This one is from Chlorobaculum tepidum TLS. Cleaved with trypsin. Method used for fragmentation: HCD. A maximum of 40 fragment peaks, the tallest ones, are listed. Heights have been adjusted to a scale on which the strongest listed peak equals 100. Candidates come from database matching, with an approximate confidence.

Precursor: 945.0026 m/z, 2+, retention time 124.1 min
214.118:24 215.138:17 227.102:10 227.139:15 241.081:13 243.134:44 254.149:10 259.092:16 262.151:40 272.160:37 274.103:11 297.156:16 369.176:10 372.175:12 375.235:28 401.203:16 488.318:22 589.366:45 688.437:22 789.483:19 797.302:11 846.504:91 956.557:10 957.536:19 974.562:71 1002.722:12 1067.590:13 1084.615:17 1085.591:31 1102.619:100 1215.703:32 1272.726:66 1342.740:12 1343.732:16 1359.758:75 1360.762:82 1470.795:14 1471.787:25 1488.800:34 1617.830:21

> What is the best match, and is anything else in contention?
SALEESGLQQGTVTLLSR, probability 99%

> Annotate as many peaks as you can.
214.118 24 ?
215.138 17 internal TL
227.102 10 ?
227.139 15 ?
241.081 13 internal EE-H2O
243.134 44 internal LE
254.149 10 b3-H2O
259.092 16 internal EE
262.151 40 y2
272.160 37 b3
274.103 11 internal ESG
297.156 16 ?
369.176 10 ?
372.175 12 internal LEE
375.235 28 y3
401.203 16 b4
488.318 22 y4
589.366 45 y5
688.437 22 y6
789.483 19 y7
797.302 11 ?
846.504 91 y8
956.557 10 y9-H2O
957.536 19 y9-NH3
974.562 71 y9
1002.722 12 ?
1067.590 13 ?
1084.615 17 y10-H2O
1085.591 31 y10-NH3
1102.619 100 y10
1215.703 32 y11
1272.726 66 y12
1342.740 12 y13-NH3
1343.732 16 y13-NH3 M+1
1359.758 75 y13
1360.762 82 y13 M+1
1470.795 14 y14-H2O
1471.787 25 y14-NH3
1488.800 34 y14
1617.830 21 y15

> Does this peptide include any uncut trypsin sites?
None.